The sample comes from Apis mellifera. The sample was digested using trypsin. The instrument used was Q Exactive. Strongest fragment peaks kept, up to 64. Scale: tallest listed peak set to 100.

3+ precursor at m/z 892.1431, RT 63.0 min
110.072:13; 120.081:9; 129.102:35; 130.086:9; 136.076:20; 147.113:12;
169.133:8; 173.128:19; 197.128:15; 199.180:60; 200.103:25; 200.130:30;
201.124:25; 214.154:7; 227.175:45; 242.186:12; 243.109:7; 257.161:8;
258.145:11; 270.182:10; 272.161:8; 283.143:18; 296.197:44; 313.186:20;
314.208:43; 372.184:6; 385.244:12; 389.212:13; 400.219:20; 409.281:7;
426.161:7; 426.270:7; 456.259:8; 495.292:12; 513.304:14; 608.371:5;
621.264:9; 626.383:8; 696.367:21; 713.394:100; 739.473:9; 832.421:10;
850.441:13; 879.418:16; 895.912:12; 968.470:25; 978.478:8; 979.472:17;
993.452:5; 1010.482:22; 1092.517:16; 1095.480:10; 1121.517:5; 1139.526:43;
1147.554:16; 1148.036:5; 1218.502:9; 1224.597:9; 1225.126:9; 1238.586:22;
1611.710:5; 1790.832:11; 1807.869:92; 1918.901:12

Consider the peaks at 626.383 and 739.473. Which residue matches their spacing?
A gap of 113.090 fits leucine or isoleucine (L/I), residue mass 113.084.

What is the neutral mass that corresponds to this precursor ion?
The expression (m/z − 1.00728) × 3 evaluates to 2673.407 Da.

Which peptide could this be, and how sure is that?
ILSIAQIKPVMNQVEC[+57.0215]HPNLNQK - firm

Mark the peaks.
147.113 = y1+, 389.212 = y3+, 713.394 = y6+, 850.441 = y7+, 1010.482 = y8+, 1139.526 = y9+, 1238.586 = y10+, 1611.710 = y13+, 1807.869 = y15+, 968.470 = y16++, 227.175 = b2+, 314.208 = b3+, 626.383 = b6+, 739.473 = b7+, 129.102 = y1-H2O+, 130.086 = y1-NH3+, 257.161 = y2-H2O+, 258.145 = y2-NH3+, 372.184 = y3-NH3+, 696.367 = y6-NH3+, 993.452 = y8-NH3+, 1121.517 = y9-H2O+, 1790.832 = y15-NH3+, 895.912 = y15-NH3++, 1918.901 = y16-NH3+, 296.197 = b3-H2O+, 409.281 = b4-H2O+, 608.371 = b6-H2O+, 199.180 = a2+, 169.133 = int(PV-CO), 173.128 = int(LS-CO), 197.128 = int(PV), 200.103 = int(AQ), 201.124 = int(LS), 242.186 = int(IK), 243.109 = int(NQ), 272.161 = int(SIA), 313.186 = int(IAQ), 385.244 = int(LSIA), 400.219 = int(SIAQ), 426.270 = int(IAQI), 110.072 = immonium H

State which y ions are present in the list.
y1, y3, y6, y7, y8, y9, y10, y13, y15 and y16.

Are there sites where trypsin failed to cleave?
No missed sites.

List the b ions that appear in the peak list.
b2, b3, b6 and b7.

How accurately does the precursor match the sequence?
With a calculated m/z of 892.1438, the error comes to -0.7 ppm.